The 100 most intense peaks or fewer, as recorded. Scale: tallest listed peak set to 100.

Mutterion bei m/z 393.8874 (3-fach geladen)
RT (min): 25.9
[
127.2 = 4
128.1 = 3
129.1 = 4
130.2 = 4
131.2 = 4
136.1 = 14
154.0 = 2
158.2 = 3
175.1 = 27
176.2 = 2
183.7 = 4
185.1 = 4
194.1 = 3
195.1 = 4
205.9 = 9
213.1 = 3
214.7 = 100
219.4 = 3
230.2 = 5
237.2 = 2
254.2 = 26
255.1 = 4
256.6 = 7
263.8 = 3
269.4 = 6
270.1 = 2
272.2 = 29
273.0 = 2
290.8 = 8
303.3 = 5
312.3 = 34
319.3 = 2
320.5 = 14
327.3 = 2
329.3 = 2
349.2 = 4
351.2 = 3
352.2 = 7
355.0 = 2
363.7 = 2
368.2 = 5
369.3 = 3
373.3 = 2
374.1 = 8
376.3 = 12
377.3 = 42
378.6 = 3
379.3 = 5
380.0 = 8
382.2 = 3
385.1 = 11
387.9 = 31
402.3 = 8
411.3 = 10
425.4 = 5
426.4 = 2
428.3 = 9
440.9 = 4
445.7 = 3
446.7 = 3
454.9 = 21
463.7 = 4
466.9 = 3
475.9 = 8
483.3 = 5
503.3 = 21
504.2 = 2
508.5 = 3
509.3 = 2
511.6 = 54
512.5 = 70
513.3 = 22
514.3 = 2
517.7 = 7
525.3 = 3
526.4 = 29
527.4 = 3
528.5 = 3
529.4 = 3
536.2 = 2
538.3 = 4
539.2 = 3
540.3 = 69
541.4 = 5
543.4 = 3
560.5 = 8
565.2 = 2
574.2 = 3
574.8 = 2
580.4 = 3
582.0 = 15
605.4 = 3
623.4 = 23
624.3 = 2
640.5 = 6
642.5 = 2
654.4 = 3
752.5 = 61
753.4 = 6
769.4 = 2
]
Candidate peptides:
1) (tmt)-FYPDRPR	0.99
PTMs: a TMT 6/10/11-plex tag on the N-terminus
Precursor mass error: +0.4 ppm
Bond coverage: 6 of 6
From protein: Ubiquitin carboxyl-terminal hydrolase 42 (USP42, Q9H9J4)
Protein positions: 1049-1055
Taxon: Homo sapiens
Neutral mass: 1178.640 Da
Residues the ladder does not order: none
Assigned peaks: 214.7 y3++ | 540.3 b2 | 752.5 b4 | 377.3 b1 | 387.9 precursor-H2O+++ | 272.2 y2 | 175.1 y1 | 254.2 y2-H2O | 623.4 y5-NH3 | 503.3 b6++ | 454.9 b5++ | 136.1 Imm-Y | 320.5 y5++ | 411.3 y3-NH3 | 428.3 y3 | 753.4 b4 isotope | 541.4 b2 isotope | 349.2 a1 | 543.4 y4 | 624.3 y5-NH3 isotope

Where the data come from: Sample source (organism): Homo sapiens. Protease: trypsin. Peptides were fragmented with CID and the spectra were recorded on Orbitrap Fusion Lumos. Fragment tolerance: 0.5 m/z.